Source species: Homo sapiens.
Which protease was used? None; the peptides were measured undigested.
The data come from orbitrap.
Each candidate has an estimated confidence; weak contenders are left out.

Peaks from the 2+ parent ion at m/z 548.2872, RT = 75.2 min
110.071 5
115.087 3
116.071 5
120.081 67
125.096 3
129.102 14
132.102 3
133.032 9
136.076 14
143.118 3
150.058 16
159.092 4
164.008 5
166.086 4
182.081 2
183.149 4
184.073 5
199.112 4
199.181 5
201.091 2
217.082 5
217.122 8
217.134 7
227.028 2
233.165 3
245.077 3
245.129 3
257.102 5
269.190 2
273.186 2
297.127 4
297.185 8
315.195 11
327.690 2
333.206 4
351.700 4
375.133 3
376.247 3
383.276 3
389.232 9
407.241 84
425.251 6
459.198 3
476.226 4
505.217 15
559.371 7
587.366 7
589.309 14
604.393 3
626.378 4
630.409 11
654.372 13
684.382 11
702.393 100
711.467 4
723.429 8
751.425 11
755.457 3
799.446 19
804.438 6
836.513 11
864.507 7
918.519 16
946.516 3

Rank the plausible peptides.
ILRGFDPFM, high

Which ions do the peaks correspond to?
120.08 -> Imm-F, 150.06 -> y_1, 199.18 -> a_2, 297.13 -> y_2, 351.70 -> b_6++, 383.28 -> b_3, 476.23 -> internal-RGFD, 559.37 -> a_5, 587.37 -> b_5, 684.38 -> b_6-H2O, 702.39 -> b_6, 799.45 -> b_7, 918.52 -> a_8, 946.52 -> b_8

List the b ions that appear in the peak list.
b3, b5, b6, b7 and b8.

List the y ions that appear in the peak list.
y1 and y2.

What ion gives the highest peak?
m/z 702.393 is identified as b_6, representing the first 6 residues (ILRGFD), charge 1+.

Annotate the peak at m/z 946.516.
What appears at m/z 946.516 is b_8, namely the first 8 residues (ILRGFDPF), charge 1+.